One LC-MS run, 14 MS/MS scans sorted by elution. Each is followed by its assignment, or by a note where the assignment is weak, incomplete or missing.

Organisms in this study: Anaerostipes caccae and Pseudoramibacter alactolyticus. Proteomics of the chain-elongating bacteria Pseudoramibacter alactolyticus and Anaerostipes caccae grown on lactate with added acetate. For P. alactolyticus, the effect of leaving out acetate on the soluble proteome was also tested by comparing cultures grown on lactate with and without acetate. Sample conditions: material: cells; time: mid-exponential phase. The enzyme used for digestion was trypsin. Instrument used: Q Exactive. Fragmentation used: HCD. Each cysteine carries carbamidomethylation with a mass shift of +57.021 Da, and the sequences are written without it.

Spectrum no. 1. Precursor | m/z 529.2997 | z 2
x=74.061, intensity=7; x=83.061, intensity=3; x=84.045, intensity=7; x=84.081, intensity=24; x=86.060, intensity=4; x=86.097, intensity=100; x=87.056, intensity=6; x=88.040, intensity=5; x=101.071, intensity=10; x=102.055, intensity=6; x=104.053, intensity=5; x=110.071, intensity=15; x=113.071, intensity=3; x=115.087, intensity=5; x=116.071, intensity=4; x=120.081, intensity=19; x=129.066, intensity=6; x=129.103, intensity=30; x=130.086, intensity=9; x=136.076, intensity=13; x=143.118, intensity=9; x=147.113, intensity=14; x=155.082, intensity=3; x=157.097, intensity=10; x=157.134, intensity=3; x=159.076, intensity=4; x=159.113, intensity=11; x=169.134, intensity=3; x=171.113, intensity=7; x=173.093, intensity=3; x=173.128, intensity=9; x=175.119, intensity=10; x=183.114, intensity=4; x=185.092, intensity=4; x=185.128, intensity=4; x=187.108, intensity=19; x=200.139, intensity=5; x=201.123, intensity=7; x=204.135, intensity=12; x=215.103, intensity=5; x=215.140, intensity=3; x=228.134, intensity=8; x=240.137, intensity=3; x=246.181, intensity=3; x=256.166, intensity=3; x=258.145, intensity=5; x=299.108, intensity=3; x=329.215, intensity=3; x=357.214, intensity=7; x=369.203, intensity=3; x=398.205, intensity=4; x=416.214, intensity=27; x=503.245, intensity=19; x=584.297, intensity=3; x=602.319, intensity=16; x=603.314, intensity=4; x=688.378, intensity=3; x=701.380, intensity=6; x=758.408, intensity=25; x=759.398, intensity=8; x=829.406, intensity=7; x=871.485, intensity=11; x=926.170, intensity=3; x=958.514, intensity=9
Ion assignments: 147.113 y1; 204.135 y2; 416.214 y4; 503.245 y5; 602.319 y6; 701.380 y7; 758.408 y8; 871.485 y9; 958.514 y10; 187.108 b2; 357.214 b4; 129.103 y1-H2O; 130.086 y1-NH3; 398.205 y4-H2O; 584.297 y6-H2O; 159.113 a2; 143.118 internal LG-CO; 157.097 internal GV; 171.113 internal LG; 173.128 internal SL-CO; 183.114 internal SL-H2O; 185.092 internal SP; 201.123 internal SL; 256.166 internal GVV; 258.145 internal SLG; 84.081 immonium K-NH3; 86.097 immonium L/I
Best candidate: VSLGVVSPN[+0.9840]GK (98%)
Modifications: deamidation on N9; Monoisotopic mass: 1056.5815 Da; Matched intensity: 66%; Order not fixed by the main ion series: P8-N9

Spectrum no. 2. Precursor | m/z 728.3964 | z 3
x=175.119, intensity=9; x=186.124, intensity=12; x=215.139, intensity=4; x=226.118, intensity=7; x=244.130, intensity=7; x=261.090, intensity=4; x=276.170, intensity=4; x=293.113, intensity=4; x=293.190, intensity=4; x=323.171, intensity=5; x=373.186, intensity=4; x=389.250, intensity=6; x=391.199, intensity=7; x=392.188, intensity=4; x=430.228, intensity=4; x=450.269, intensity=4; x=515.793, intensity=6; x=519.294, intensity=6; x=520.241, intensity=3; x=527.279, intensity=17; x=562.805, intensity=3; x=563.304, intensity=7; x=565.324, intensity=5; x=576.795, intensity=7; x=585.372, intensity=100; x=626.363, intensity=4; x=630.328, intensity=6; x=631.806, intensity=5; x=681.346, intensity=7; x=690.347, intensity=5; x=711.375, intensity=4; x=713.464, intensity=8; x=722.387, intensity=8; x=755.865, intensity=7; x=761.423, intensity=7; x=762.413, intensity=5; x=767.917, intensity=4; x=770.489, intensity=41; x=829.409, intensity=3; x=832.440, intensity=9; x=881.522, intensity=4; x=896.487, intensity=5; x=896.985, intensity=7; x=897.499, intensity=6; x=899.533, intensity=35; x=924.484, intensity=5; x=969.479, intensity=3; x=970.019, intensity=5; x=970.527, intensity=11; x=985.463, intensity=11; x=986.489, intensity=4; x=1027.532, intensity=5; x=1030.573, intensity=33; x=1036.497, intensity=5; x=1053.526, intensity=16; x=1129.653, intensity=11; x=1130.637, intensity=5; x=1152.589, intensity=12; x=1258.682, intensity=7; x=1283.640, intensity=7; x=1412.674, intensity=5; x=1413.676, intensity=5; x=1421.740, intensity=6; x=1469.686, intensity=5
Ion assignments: 175.119 y1; 389.250 y3; 585.372 y5; 293.190 y5²⁺; 713.464 y6; 770.489 y7; 899.533 y8; 450.269 y8²⁺; 1030.573 y9; 515.793 y9²⁺; 1129.653 y10; 565.324 y10²⁺; 1258.682 y11; 1421.740 y12; 711.375 y12²⁺; 767.917 y13²⁺; 832.440 y14²⁺; 896.487 y15²⁺; 970.019 y16²⁺; 1027.532 y17²⁺; 244.130 b2; 391.199 b3; 519.294 b4; 761.423 b6; 924.484 b7; 1053.526 b8; 1152.589 b9; 576.795 b9²⁺; 1283.640 b10; 1412.674 b11; 1469.686 b12; 186.124 y3-H2O²⁺; 881.522 y8-H2O; 226.118 b2-H2O; 373.186 b3-H2O; 630.328 b5-H2O; 1036.497 b8-NH3; 722.387 precursor-NH3³⁺; 215.139 internal TI; 261.090 internal ME; 276.170 internal FK; 293.113 internal YE; 520.241 internal DFKE; 896.985 y15²⁺ iso1; 970.527 y16²⁺ iso1; 1413.676 b11 iso1
Best candidate: KDFKELYEVMEGKPVTIR via the M+1 peak (99%)
Modifications: none; Monoisotopic mass: 2181.1504 Da; Matched intensity: 82%; Order not fixed by the main ion series: P14-V15, T16-I17

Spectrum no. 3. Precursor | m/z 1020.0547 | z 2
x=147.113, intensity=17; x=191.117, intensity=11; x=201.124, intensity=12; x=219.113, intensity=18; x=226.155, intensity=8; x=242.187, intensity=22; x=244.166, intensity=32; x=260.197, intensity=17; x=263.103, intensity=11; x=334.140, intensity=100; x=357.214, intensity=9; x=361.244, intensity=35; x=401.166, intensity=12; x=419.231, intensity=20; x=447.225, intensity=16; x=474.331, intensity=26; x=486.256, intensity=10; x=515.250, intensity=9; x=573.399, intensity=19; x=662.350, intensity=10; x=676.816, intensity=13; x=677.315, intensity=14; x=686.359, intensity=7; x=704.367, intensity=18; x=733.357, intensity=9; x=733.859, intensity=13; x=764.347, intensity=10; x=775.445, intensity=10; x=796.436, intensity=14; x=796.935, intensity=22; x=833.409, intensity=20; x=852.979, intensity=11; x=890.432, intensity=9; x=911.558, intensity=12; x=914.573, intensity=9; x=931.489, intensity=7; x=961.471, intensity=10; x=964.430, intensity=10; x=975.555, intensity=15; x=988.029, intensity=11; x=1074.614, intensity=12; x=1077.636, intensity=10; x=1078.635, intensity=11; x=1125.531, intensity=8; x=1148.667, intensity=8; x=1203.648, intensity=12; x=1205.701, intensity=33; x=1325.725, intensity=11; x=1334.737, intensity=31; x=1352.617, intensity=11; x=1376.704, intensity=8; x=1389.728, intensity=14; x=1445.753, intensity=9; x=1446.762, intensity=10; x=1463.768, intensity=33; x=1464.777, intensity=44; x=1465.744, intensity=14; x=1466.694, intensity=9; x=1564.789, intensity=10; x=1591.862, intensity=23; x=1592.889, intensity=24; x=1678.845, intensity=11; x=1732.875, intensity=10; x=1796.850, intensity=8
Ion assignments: 147.113 y1; 260.197 y2; 361.244 y3; 474.331 y4; 573.399 y5; 914.573 y8; 1077.636 y9; 1148.667 y10; 1205.701 y11; 1334.737 y12; 1463.768 y13; 1591.862 y14; 796.436 y14²⁺; 852.979 y15²⁺; 219.113 b2; 334.140 b3; 447.225 b4; 704.367 b6; 833.409 b7; 890.432 b8; 961.471 b9; 1352.617 b12; 676.816 b12²⁺; 733.357 b13²⁺; 1564.789 b14; 242.187 y2-H2O; 1445.753 y13-H2O; 1446.762 y13-NH3; 686.359 b6-H2O; 191.117 a2; 419.231 a4; 263.103 internal FD; 357.214 internal DIK; 486.256 internal DIKE; 677.315 b12²⁺ iso1; 733.859 b13²⁺ iso1; 796.935 y14²⁺ iso1; 1078.635 y9 iso1; 1464.777 y13 iso1
Best candidate: AFDIKEEGAYNNIVITLK via the M+1 peak (99%)
Modifications: none; Monoisotopic mass: 2037.0783 Da; Matched intensity: 71%; Order not fixed by the main ion series: A1-F2

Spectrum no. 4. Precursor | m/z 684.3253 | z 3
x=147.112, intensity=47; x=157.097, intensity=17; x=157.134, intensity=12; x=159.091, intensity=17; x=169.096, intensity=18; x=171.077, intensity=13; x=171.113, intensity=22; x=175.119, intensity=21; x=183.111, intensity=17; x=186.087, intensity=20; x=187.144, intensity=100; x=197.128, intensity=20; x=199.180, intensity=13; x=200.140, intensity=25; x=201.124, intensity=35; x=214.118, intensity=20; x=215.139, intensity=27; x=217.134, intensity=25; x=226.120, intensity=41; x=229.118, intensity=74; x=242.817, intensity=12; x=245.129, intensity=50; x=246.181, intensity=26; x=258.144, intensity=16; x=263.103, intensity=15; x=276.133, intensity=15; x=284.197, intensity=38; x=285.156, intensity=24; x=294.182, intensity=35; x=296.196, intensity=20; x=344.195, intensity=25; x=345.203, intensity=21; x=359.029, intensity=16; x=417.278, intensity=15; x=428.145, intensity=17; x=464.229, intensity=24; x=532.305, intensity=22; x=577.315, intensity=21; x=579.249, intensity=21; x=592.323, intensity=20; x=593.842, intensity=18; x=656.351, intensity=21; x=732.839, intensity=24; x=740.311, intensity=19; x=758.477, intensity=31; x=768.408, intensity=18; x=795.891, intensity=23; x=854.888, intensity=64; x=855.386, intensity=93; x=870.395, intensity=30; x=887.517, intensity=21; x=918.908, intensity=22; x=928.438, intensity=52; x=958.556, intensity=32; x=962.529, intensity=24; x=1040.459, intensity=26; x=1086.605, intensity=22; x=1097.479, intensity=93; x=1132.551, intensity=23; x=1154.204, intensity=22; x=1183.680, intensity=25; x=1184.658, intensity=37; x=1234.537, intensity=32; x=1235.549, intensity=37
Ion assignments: 147.112 y1; 294.182 y2; 740.311 y6; 1040.459 y10; 1097.479 y11; 1234.537 y12; 854.888 y16²⁺; 229.118 b2; 201.124 a2; 344.195 internal PFV; 855.386 y16²⁺ iso1; 1235.549 y12 iso1
Best candidate: IDIPFVMHGGSGVSDEDFK via the M+1 peak (99%)
Modifications: none; Monoisotopic mass: 2048.9513 Da; Matched intensity: 31%; Order not fixed by the main ion series: I1-D2, P4-M7, G10-V13, S14-D17

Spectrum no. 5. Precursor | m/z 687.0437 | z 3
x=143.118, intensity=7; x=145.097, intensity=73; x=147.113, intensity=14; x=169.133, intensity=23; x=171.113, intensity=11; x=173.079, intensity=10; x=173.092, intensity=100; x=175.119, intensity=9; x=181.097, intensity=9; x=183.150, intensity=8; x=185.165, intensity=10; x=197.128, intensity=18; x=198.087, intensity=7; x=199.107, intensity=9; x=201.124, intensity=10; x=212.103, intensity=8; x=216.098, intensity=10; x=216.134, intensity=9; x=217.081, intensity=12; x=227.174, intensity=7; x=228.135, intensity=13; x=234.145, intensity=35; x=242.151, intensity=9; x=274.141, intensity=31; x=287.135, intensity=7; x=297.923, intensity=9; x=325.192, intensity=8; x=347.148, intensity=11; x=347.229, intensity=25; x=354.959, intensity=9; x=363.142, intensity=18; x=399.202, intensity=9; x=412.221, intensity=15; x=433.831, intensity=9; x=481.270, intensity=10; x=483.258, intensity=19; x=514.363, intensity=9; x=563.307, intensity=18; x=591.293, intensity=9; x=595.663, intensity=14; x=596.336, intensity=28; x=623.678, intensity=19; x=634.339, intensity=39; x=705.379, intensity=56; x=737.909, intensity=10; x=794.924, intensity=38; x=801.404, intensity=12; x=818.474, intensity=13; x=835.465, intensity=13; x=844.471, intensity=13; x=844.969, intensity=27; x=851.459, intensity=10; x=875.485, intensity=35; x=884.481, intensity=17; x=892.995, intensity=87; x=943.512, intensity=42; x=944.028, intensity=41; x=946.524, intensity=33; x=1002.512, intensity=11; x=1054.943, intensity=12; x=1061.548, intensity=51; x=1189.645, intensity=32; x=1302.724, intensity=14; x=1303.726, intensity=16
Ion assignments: 147.113 y1; 234.145 y2; 347.229 y3; 563.307 y5; 634.339 y6; 705.379 y7; 818.474 y8; 875.485 y9; 946.524 y10; 1061.548 y11; 1189.645 y12; 1302.724 y13; 737.909 y15²⁺; 794.924 y16²⁺; 844.471 y17²⁺; 892.995 y18²⁺; 595.663 y18³⁺; 943.512 y19²⁺; 173.092 b2; 274.141 b3; 216.134 y2-H2O; 835.465 y17-H2O²⁺; 884.481 y18-NH3²⁺; 851.459 b9-H2O; 145.097 a2; 143.118 internal GI-CO; 169.133 internal PV-CO; 171.113 internal GI; 181.097 internal TP-H2O; 197.128 internal PV; 198.087 internal NT-H2O; 199.107 internal TP; 201.124 internal LS; 216.098 internal NT; 217.081 internal SE; 242.151 internal AGI; 287.135 internal NTA; 412.221 internal TPVN; 483.258 internal PVNTA; 844.969 y17²⁺ iso1; 1303.726 y13 iso1
Best candidate: TATPVNTALKDAGIAASELSK via the M+1 peak (99%)
Modifications: none; Monoisotopic mass: 2057.1004 Da; Matched intensity: 78%; Order not fixed by the main ion series: T1-A2, T7-A8, S17-E18

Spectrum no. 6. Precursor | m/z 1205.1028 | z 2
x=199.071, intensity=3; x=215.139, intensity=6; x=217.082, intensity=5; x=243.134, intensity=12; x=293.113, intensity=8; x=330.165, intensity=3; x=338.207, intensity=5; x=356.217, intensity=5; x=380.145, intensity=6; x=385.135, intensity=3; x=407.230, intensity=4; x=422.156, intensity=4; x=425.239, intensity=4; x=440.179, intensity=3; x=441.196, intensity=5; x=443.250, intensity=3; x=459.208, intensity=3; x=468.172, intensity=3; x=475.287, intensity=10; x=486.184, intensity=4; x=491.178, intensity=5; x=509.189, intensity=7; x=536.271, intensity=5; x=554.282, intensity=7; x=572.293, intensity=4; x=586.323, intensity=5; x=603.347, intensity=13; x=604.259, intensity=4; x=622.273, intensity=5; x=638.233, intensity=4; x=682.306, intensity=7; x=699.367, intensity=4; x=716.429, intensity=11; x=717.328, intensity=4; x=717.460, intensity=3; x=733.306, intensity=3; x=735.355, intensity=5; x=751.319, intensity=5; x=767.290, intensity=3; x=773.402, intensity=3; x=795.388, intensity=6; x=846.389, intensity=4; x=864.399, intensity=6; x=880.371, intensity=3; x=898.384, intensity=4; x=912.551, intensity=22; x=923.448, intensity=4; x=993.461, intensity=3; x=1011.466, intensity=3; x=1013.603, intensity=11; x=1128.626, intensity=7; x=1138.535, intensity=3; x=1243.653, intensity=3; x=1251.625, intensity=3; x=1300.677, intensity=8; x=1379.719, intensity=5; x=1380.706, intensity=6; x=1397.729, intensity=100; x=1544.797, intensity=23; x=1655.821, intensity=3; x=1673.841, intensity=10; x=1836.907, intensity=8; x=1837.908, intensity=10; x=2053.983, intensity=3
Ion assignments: 475.287 y5; 603.347 y6; 716.429 y7; 912.551 y9; 1013.603 y10; 1128.626 y11; 1243.653 y12; 1300.677 y13; 1397.729 y14; 699.367 y14²⁺; 1544.797 y15; 1673.841 y16; 1836.907 y17; 243.134 b2; 356.217 b3; 443.250 b4; 572.293 b5; 735.355 b6; 864.399 b7; 1011.466 b8; 586.323 y6-NH3; 1379.719 y14-H2O; 1380.706 y14-NH3; 1655.821 y16-H2O; 338.207 b3-H2O; 425.239 b4-H2O; 554.282 b5-H2O; 846.389 b7-H2O; 993.461 b8-H2O; 215.139 a2; 199.071 internal SE-H2O; 217.082 internal SE; 293.113 internal EY; 330.165 internal LSE; 380.145 internal SEY; 385.135 internal PGDD; 422.156 internal EYE; 440.179 internal YEF; 486.184 internal PGDDT; 509.189 internal SEYE; 1837.908 y17 iso1
Best candidate: ELLSEYEFPGDDTPVIQGSALK via the M+1 peak (99%)
Modifications: none; Monoisotopic mass: 2407.1795 Da; Matched intensity: 81%; Order not fixed by the main ion series: E1-L2, P14-V15, G18-K22

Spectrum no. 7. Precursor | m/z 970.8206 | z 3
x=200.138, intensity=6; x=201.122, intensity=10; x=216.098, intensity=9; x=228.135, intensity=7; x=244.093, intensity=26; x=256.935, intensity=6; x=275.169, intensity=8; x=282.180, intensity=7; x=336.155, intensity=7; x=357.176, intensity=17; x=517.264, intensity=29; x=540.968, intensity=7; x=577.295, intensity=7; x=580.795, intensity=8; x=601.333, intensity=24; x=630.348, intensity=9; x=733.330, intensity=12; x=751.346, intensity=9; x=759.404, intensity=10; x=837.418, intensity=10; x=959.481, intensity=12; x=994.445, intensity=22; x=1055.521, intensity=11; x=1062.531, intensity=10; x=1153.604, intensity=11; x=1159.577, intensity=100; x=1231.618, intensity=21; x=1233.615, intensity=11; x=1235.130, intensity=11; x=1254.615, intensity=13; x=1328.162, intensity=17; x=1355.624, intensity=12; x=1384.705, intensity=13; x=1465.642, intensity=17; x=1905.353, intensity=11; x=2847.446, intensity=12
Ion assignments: 517.264 y5; 630.348 y6; 1231.618 y11; 244.093 b2; 357.176 b3; 1465.642 b12; 733.330 b12²⁺; 200.138 y2-H2O; 201.122 y2-NH3; 216.098 a2
Best candidate: NELNIDKDFFNDIVTENKELPDSAK via the M+2 peak (90%)
Modifications: none; Monoisotopic mass: 2907.4138 Da; Matched intensity: 29%; Order not fixed by the main ion series: N1-E2, N4-D12, I13-V14, T15-E19, P21-K25

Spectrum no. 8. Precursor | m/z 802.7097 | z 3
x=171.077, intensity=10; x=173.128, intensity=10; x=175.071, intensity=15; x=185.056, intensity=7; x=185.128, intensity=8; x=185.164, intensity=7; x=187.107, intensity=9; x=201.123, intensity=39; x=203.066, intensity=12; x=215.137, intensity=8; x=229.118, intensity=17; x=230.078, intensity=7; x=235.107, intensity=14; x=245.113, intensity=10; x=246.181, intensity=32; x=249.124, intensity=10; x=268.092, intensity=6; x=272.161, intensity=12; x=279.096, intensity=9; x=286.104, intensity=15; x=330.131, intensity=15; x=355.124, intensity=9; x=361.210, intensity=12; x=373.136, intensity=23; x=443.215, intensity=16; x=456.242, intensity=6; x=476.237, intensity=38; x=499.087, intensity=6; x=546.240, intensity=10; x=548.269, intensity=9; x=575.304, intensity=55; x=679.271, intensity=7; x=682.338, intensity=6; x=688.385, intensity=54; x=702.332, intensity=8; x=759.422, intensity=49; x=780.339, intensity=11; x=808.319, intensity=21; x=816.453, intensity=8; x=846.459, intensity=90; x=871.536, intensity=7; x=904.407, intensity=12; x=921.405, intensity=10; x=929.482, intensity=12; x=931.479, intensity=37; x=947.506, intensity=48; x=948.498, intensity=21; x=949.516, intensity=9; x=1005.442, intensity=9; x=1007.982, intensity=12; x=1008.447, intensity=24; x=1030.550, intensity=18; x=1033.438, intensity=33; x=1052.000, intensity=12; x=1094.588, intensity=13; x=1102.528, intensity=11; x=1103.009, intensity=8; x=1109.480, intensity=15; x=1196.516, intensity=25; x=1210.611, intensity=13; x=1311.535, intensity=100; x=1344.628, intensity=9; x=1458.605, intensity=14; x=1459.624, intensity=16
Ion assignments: 246.181 y2; 361.210 y3; 476.237 y4; 575.304 y5; 688.385 y6; 759.422 y7; 846.459 y8; 947.506 y9; 1094.588 y10; 1007.982 y17²⁺; 203.066 b2; 904.407 b8; 1033.438 b9; 1196.516 b10; 1311.535 b11; 1458.605 b12; 780.339 b13²⁺; 929.482 y9-H2O; 185.056 b2-H2O; 286.104 b3-H2O; 373.136 b4-H2O; 175.071 a2; 173.128 internal SI-CO; 185.128 internal AL; 201.123 internal SI; 249.124 internal FT; 272.161 internal SAL; 279.096 internal YD; 330.131 internal VDD; 443.215 internal LVDD
Best candidate: DSTSIERDEYDFTSALVDDVK via the M+1 peak (99%)
Modifications: none; Monoisotopic mass: 2404.0918 Da; Matched intensity: 67%; Order not fixed by the main ion series: D1-S2, T3-S4, I5-D8, V20-K21

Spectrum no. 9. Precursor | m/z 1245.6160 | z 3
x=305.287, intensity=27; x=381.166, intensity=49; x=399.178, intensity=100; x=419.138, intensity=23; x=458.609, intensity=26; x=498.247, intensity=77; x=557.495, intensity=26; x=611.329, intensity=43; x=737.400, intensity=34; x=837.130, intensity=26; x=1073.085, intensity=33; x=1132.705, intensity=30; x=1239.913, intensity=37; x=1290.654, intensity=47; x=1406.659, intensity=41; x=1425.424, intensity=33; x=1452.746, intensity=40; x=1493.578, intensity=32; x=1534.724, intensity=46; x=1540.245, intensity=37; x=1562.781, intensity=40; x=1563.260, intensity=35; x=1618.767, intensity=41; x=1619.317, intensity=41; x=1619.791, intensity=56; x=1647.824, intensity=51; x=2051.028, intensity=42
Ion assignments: 1290.654 y12; 1534.724 y14; 1647.824 y15; 2051.028 y18; 1619.317 y29²⁺; 399.178 b3; 498.247 b4; 611.329 b5; 381.166 b3-H2O
Best candidate: NFHVLGYGIDEQN[+0.9840]PVFQKIEDNISVQSEEASVK (25%); alternatively NFHVLGYGIDEQ[+0.9840]NPVFQKIEDNISVQSEEASVK (15%); alternatively NFHVLGYGIDEQNPVFQKIEDNISVQSEEASVK via the M+1 peak (15%)
Either deamidation, or the instrument picked a heavier isotope.

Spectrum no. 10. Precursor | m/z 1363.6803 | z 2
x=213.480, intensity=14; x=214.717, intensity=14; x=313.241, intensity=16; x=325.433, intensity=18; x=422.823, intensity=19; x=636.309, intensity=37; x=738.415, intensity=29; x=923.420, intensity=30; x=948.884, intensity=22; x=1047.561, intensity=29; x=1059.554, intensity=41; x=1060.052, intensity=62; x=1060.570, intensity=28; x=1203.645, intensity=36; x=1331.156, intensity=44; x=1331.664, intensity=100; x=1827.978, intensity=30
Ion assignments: 636.309 y6; 1047.561 y10; 1203.645 y12; 1059.554 y20²⁺; 923.420 b8; 1060.052 y20²⁺ iso1
Best candidate: IYESDPFAKLDQDGVGQLIAM[+15.9949]AAEK via the M+1 peak (60%)

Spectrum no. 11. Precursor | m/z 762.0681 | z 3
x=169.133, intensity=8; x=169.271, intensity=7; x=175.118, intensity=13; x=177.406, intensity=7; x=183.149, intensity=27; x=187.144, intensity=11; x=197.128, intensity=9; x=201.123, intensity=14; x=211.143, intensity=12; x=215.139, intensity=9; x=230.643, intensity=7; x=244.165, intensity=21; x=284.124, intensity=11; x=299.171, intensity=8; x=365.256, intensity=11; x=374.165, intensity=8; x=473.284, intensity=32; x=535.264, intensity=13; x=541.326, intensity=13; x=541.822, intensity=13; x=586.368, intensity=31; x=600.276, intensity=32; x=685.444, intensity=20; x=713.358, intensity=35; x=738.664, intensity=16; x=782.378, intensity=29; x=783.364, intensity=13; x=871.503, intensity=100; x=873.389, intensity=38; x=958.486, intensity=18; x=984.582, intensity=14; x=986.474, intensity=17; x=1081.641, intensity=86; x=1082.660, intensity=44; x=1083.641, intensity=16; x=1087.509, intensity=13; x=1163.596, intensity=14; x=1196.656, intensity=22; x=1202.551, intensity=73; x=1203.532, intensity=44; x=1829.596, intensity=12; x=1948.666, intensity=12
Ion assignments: 175.118 y1; 473.284 y4; 586.368 y5; 685.444 y6; 871.503 y8; 984.582 y9; 1081.641 y10; 541.326 y10²⁺; 1196.656 y11; 600.276 b5; 713.358 b6; 873.389 b7; 986.474 b8; 1087.509 b9; 1202.551 b10; 535.264 b9-H2O²⁺; 183.149 internal PI-CO; 187.144 internal IT-CO; 197.128 internal IT-H2O; 211.143 internal PI; 215.139 internal IT; 299.171 internal LGQ; 541.822 y10²⁺ iso1
Best candidate: DRQAELCITDPIGEVLGQIR via the M+1 peak (99%)
Modifications: only the fixed ones; Monoisotopic mass: 2282.1689 Da; Matched intensity: 67%; Order not fixed by the main ion series: D1-E5, G13-E14, G17-I19

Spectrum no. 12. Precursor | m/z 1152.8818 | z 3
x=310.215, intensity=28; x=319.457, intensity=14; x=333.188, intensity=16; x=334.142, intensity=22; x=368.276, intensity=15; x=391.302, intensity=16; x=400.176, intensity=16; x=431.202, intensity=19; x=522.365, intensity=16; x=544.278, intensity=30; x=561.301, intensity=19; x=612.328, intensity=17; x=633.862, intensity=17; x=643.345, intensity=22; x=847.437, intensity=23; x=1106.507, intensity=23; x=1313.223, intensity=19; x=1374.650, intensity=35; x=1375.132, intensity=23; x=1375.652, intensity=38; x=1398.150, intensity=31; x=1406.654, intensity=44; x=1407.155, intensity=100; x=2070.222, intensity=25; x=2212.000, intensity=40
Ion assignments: 333.188 y3; 561.301 y5; 2212.000 y19; 1106.507 y19²⁺; 1407.155 y24²⁺; 334.142 b3; 544.278 b5; 643.345 b6; 1398.150 y24-H2O²⁺; 310.215 internal PIV
Best candidate: FGEPIVPDFEIPYHTEIM[+15.9949]EN[+0.9840]FSGIDLDSAR via the M+1 peak (55%); alternatively FGEPIVPDFEIPYHTEIM[+15.9949]ENFSGIDLDSAR via the M+2 peak (5%)
Either deamidation, or the instrument picked a heavier isotope.

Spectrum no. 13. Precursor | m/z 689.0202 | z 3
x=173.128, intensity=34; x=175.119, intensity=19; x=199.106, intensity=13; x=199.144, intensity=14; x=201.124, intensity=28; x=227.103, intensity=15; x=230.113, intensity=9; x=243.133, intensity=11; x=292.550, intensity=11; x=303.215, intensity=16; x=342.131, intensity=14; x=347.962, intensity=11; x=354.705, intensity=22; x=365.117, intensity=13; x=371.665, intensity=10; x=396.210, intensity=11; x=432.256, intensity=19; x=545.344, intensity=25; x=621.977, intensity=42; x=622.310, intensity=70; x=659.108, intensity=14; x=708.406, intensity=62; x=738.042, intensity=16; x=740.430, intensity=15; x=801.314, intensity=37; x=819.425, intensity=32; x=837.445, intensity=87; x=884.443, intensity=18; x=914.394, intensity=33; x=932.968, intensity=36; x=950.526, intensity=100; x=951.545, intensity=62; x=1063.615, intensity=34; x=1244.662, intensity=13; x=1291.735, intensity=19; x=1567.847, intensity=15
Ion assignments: 175.119 y1; 303.215 y2; 432.256 y3; 545.344 y4; 708.406 y5; 354.705 y5²⁺; 837.445 y6; 950.526 y7; 1063.615 y8; 1291.735 y10; 819.425 y13²⁺; 621.977 y15³⁺; 201.124 b2; 173.128 a2; 199.106 internal PE-CO; 227.103 internal PE; 243.133 internal LE; 342.131 internal PED; 622.310 y15³⁺ iso1
Best candidate: LSPEDCADLILEYIEKR via the M+1 peak (99%)
Modifications: only the fixed ones; Monoisotopic mass: 2063.0245 Da; Matched intensity: 66%; Order not fixed by the main ion series: L1-S2, P3-E4, D5-A7, D8-L9

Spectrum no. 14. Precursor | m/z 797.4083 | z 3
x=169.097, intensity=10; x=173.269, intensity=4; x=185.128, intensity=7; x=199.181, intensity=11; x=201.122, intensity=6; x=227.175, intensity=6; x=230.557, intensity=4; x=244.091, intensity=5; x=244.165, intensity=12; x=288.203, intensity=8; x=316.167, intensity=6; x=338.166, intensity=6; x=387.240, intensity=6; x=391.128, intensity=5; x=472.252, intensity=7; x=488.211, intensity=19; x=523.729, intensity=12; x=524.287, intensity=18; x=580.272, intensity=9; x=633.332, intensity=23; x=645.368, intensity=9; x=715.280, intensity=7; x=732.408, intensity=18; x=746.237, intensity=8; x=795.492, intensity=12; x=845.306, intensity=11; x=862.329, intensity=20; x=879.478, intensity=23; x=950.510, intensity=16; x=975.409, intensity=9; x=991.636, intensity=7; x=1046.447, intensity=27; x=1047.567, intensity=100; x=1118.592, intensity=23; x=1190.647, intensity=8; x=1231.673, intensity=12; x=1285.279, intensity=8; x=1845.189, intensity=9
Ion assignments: 244.165 y2; 633.332 y6; 732.408 y7; 879.478 y8; 950.510 y9; 1047.567 y10; 524.287 y10²⁺; 1118.592 y11; 1231.673 y12; 862.329 b8; 975.409 b9; 1046.447 b10; 746.237 b7-NH3; 845.306 b8-NH3; 169.097 internal AP; 185.128 internal IA; 199.181 internal IL-CO; 227.175 internal IL; 244.091 internal NE; 316.167 internal PAF
Best candidate: AM[+15.9949]N[+0.9840]EGNEVIAILAPAFVGQFGPK (55%); alternatively AM[+15.9949]NEGN[+0.9840]EVIAILAPAFVGQFGPK (35%)
Too few site-determining ions to place the modification firmly.